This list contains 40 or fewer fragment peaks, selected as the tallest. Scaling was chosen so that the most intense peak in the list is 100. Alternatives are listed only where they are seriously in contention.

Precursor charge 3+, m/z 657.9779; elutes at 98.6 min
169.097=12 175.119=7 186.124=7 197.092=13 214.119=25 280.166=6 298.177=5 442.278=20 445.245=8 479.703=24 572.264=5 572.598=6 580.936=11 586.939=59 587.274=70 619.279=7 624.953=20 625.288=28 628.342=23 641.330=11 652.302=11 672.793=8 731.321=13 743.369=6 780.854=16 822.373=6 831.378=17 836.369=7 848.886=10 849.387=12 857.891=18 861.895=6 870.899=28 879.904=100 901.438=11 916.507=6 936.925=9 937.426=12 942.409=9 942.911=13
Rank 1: VNPTVFFDISADGEPLGR, carrying a calcium ion in place of two protons (+37.947 Da) at an undetermined site (90%)
Precursor neutral mass: 1970.912 Da
What each peak is:
* 175.119 = y1
* 186.124 = a2
* 197.092 = b2-NH3
* 214.119 = b2
* 280.166 = int PTV-H2O
* 298.177 = int PTV
* 442.278 = y4
* 445.245 = int PTVF
* 586.939 = y16 3+
* 587.274 = y16 3+ M+1
* 624.953 = y17 3+
* 625.288 = y17 3+ M+1
* 628.342 = y6
* 641.330 = b6-NH3
* 652.302 = prec-NH3 3+
* 731.321 = y13 2+
* 743.369 = y7
* 780.854 = y14 2+
* 822.373 = y15-H2O 2+
* 831.378 = y15 2+
* 870.899 = y16-H2O 2+
* 879.904 = y16 2+
* 901.438 = y9
* 936.925 = y17 2+
* 937.426 = y17 2+ M+1

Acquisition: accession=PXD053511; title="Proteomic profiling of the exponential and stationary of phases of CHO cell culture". The sample was obtained from Cricetulus griseus. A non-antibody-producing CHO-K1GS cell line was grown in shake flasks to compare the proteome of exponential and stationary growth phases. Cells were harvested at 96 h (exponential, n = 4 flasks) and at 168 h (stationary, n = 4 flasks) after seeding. The digest was prepared with trypsin. Setup: Orbitrap Eclipse, HCD.